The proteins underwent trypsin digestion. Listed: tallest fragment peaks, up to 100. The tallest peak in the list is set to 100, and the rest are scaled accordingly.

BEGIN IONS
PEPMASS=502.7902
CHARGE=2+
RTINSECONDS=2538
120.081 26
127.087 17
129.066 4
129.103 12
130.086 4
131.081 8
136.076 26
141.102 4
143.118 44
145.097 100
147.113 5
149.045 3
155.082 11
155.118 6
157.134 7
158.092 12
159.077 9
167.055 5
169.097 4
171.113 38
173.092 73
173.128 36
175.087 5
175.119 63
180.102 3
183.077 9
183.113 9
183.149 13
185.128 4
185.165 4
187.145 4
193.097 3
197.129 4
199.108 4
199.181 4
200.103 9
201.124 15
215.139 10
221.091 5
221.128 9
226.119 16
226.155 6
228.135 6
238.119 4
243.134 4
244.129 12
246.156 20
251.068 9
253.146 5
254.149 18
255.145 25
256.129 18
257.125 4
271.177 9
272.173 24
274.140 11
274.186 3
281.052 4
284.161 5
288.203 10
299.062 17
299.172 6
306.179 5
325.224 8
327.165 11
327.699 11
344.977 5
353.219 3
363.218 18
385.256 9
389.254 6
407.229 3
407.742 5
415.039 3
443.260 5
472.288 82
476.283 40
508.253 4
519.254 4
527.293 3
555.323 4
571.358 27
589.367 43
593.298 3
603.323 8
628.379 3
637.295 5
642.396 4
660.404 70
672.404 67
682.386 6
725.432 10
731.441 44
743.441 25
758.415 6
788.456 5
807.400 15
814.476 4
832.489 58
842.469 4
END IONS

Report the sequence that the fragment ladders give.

The precursor, m/z 502.7902 with charge state 2+, has neutral mass 1003.566 Da.

y series, C-terminal end first, starting from the mass of water plus a proton (19.018):
y1 175.119: +156.101 = R
y2 288.203: +113.084 = L/I
y3 389.254: +101.051 = T
y4 476.283: +87.029 = S
y5 589.367: +113.084 = L/I
y6 660.404: +71.037 = A
y7 731.441: +71.037 = A
y8 832.489: +101.048 = T
Subtract the last y ion from the whole peptide (MH+): 172.08 = a gap consistent with A + T

b series, read from the N-terminus, beginning at a proton (1.007):
b2 173.092: +172.085 = a gap consistent with A + T
b3 274.140: +101.048 = T

Putting the steps together: <gap 172.085>TAALSTLR. This is not a full sequence. L = Leu or Ile.

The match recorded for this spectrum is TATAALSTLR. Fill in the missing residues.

Gap 172.085 -> TA (172.085)
The whole peptide comes to 1003.566 Da, against 1003.566 measured.

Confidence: very strong
Annotation: y1+ = 175.119 | y2+ = 288.203 | y3+ = 389.254 | y4+ = 476.283 | y5+ = 589.367 | y6+ = 660.404 | y7+ = 731.441 | y8+ = 832.489 | b2+ = 173.092 | b3+ = 274.140 | y1-NH3+ = 158.092 | y2-NH3+ = 271.177 | y5-H2O+ = 571.358 | y6-H2O+ = 642.396 | y8-H2O+ = 814.476 | y8-H2O++ = 407.742 | y9-H2O++ = 443.260 | b2-H2O+ = 155.082 | b3-H2O+ = 256.129 | b4-H2O+ = 327.165 | a2+ = 145.097 | int AL-CO = 157.134 | int LS-CO = 173.128 | int LS-H2O = 183.113 | int AL = 185.128 | int TL-CO = 187.145 | int TL-H2O = 197.129 | int LS = 201.124 | int TL = 215.139 | int ATA-H2O = 226.119 | int ATA = 244.129